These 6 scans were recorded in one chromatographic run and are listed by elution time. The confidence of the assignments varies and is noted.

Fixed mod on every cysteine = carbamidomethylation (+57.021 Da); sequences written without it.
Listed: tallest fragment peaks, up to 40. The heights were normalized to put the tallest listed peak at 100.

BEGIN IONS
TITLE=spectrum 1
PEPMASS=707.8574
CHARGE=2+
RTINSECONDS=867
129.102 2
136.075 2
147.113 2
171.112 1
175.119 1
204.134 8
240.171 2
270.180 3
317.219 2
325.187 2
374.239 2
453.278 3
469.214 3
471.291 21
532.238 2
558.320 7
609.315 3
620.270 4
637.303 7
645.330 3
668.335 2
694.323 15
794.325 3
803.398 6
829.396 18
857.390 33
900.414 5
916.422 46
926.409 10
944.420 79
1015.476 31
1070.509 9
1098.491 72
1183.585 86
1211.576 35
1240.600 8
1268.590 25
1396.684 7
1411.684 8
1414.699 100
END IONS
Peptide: RN[Ammonia-loss]GTGPAGYSPGIGK
Probability correct: 0.70
Runners-up: none close
Precursor neutral mass: 1413.700 Da
Annotated peaks: 129.102 -> y(1)-H2O; 136.075 -> imm. Y; 147.113 -> y(1); 171.112 -> int GI; 204.134 -> y(2); 317.219 -> y(3); 325.187 -> int PGIG; 374.239 -> y(4); 469.214 -> b(5); 471.291 -> y(5); 558.320 -> y(6); 620.270 -> b(7)-NH3; 637.303 -> b(7); 694.323 -> b(8); 829.396 -> a(9); 857.390 -> b(9); 916.422 -> a(10); 926.409 -> b(10)-H2O; 944.420 -> b(10); 1098.491 -> b(12); 1183.585 -> a(13); 1211.576 -> b(13); 1240.600 -> y(14)-H2O; 1268.590 -> b(14); 1414.699 -> prec

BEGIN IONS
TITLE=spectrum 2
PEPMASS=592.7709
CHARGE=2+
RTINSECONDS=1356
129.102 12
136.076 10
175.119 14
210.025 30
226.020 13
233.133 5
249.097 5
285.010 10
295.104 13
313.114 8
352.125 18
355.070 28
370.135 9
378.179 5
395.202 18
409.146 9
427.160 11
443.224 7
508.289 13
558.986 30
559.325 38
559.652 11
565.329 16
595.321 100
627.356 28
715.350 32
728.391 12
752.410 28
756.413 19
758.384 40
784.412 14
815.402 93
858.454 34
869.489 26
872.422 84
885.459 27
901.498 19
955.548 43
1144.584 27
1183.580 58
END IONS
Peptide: GN[Ammonia-loss]GTGGYSIYGR
Probability correct: 0.70
Runners-up: none close
Precursor neutral mass: 1183.527 Da
Annotated peaks: 136.076 -> imm. Y; 175.119 -> y(1); 295.104 -> b(4)-H2O; 313.114 -> b(4); 352.125 -> b(5)-H2O; 370.135 -> b(5); 378.179 -> y(3)-NH3; 395.202 -> y(3); 409.146 -> b(6)-H2O; 427.160 -> b(6); 508.289 -> y(4); 595.321 -> y(5); 758.384 -> y(6); 815.402 -> y(7); 872.422 -> y(8)

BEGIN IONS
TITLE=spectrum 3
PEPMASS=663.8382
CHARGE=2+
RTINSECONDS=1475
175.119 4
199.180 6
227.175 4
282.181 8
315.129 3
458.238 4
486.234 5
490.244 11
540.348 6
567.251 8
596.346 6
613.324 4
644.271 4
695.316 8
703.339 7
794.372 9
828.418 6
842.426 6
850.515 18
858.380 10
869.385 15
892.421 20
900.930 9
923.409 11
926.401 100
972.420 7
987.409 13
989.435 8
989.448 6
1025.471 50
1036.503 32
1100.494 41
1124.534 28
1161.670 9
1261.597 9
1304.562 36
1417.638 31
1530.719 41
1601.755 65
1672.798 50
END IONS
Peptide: VTVVGYTDMPSR via the M+2 peak
Probability correct: 0.99
Runners-up: none close
Monoisotopic mass: 1323.6493 Da | Matched intensity: 30% | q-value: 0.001 | Protein: NAD(P) transhydrogenase, mitochondrial (CHLRE_01g054500v5, A8JCP5) | Position in protein: 377-388 | Organism: Chlamydomonas reinhardtii | Precursor neutral mass: 1325.662 Da (M+2 peak)
Annotated peaks: 175.119 -> y(1); 282.181 -> b(3)-H2O; 490.244 -> y(4); 869.385 -> y(7); 926.401 -> y(8); 1025.471 -> y(9); 1124.534 -> y(10)

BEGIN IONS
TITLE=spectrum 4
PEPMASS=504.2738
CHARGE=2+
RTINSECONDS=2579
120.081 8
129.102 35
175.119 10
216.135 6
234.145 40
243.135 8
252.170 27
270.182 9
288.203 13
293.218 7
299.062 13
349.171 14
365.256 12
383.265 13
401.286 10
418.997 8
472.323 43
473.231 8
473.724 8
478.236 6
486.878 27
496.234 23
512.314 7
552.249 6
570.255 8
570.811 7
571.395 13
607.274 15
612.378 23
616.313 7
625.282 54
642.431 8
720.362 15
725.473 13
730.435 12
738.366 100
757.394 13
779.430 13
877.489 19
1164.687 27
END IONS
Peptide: [Formyl]-LKLEFDSK
Probability correct: 0.90
Runners-up: none close
Monoisotopic mass: 1006.5335 Da | Mass error: -0.5 ppm | Matched intensity: 50% | Precursor neutral mass: 1006.533 Da
Annotated peaks: 120.081 -> imm. F; 129.102 -> y(1)-H2O; 216.135 -> y(2)-H2O; 234.145 -> y(2); 243.135 -> int LE; 252.170 -> b(2)-H2O; 270.182 -> b(2); 349.171 -> y(3); 365.256 -> b(3)-H2O; 383.265 -> b(3); 607.274 -> y(5)-H2O; 625.282 -> y(5); 720.362 -> y(6)-H2O; 738.366 -> y(6)

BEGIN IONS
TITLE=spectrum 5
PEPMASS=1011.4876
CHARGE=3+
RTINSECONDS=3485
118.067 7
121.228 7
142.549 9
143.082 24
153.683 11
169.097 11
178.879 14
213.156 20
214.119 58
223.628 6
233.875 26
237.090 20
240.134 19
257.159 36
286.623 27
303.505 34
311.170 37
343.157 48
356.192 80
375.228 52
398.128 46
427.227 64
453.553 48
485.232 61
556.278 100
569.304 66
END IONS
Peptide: AAAAAASHNARAALM[Oxidation]EEHGERGTPWFHR via the M+1 peak
Probability correct: 0.40
Runners-up: none close
Precursor neutral mass: 3031.441 Da (M+1 peak)
Annotated peaks: 143.082 -> b(2); 214.119 -> b(3); 356.192 -> b(5); 427.227 -> b(6)

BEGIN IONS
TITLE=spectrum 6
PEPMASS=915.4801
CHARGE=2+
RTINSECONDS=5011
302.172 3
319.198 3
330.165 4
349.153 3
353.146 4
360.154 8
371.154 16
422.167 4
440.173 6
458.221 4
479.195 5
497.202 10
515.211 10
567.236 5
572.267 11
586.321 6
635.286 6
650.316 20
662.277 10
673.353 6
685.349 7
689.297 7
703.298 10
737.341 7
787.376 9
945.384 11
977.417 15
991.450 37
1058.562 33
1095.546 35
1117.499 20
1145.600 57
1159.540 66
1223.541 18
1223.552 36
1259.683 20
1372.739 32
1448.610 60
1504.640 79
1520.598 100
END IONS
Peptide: [Formyl]-STLQNLSAYLQLSHAR
Probability correct: 0.20
Runners-up: ST[Formyl]LQNLSAYLQLSHAR, probability 0.05; S[Formyl]TLQNLSAYLQLSHAR, probability 0.05
Precursor neutral mass: 1828.946 Da
Annotated peaks (first sequence): 302.172 -> a(3); 330.165 -> b(3); 458.221 -> b(4); 572.267 -> b(5); 685.349 -> b(6); 1058.562 -> y(9); 1145.600 -> y(10); 1372.739 -> y(12)

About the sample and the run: Material from Chlamydomonas reinhardtii was analysed. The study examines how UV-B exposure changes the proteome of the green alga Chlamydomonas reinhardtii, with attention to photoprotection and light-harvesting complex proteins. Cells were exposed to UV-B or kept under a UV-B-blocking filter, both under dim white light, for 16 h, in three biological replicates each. Peptides were generated by digestion with trypsin. Recorded on Q Exactive HF.